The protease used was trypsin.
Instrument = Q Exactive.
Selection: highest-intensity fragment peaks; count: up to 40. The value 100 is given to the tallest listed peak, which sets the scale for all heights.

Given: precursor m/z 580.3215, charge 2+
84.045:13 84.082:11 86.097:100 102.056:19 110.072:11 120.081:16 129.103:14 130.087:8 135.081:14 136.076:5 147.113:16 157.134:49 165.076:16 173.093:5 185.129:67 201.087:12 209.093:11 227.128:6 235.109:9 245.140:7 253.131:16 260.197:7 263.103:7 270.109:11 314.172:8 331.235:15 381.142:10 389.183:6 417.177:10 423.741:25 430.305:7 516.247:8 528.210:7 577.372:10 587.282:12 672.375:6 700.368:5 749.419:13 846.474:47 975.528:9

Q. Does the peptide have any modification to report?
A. No modification to report.

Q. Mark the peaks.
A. 86.10 (imm(L/I)) | 185.13 (b2) | 157.13 (a2) | 846.47 (y8) | 423.74 (y8^2+) | 102.06 (imm(E)) | 120.08 (imm(F)) | 147.11 (y1) | 331.24 (y3) | 129.10 (y1-H2O) | 749.42 (y7) | 84.05 (imm(E-H2O)) | 587.28 (internal PGDFVA) | 201.09 (internal AE) | 84.08 (imm(K-NH3)) | 270.11 (internal PGD) | 577.37 (y5) | 417.18 (internal PGDF) | 235.11 (internal DF-CO) | 516.25 (internal PGDFV) | 130.09 (y1-NH3) | 314.17 (b3) | 263.10 (internal DF) | 260.20 (y2) | 430.31 (y4) | 173.09 (internal AE-CO)

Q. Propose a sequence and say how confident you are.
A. LAEPGDFVALK
Confidence: almost certain

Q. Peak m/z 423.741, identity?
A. That peak, m/z 423.741, is y8^2+: the last 8 residues (PGDFVALK), charge 2+.